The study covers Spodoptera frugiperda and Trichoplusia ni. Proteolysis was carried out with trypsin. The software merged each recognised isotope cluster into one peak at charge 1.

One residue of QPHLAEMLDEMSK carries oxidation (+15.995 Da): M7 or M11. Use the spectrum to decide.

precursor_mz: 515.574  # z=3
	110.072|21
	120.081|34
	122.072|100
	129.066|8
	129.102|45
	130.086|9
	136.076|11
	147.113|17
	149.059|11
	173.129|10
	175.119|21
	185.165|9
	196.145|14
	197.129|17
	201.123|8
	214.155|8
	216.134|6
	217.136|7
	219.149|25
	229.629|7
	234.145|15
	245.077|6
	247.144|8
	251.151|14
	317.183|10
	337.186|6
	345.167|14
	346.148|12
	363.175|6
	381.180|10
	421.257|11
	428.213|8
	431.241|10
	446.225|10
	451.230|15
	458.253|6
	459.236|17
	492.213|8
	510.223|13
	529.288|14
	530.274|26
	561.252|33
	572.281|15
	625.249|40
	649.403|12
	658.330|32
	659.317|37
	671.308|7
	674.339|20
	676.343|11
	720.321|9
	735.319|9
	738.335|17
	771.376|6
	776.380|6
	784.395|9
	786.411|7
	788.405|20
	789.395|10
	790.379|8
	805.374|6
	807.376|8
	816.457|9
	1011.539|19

The assignment to M11 agrees with y4 at 510.223, y5 at 625.249 and y6 at 738.335, while the assignment to M7 does not. The modification sits at M11, so the peptide is QPHLAEMLDEM[Oxidation]SK.

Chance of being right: 99%
Fragment matches:
- y1-H2O, 129.102
- y5, 625.249
- b6-NH3, 659.317
- y5-CH4SO, 561.252
- b6-H2O, 658.330
- b5-NH3, 530.274
- immonium H, 110.072
- y6-CH4SO, 674.339
- b4-NH3, 459.236
- y6, 738.335
- y1, 147.113
- internal HLAE, 451.230
- y2, 234.145
- b3-H2O, 345.167
- b5-H2O, 529.288
- y4, 510.223
- b3-NH3, 346.148
- b6, 676.343
- y3, 381.180
- y4-CH4SO, 446.225
- y3-CH4SO, 317.183
- y6-H2O, 720.321
- y1-NH3, 130.086
- y4-H2O, 492.213
- b7, 807.376
- b4-H2O^2+, 229.629
- y7-CH4SO, 805.374
- b4-H2O, 458.253
- y2-H2O, 216.134
- b3, 363.175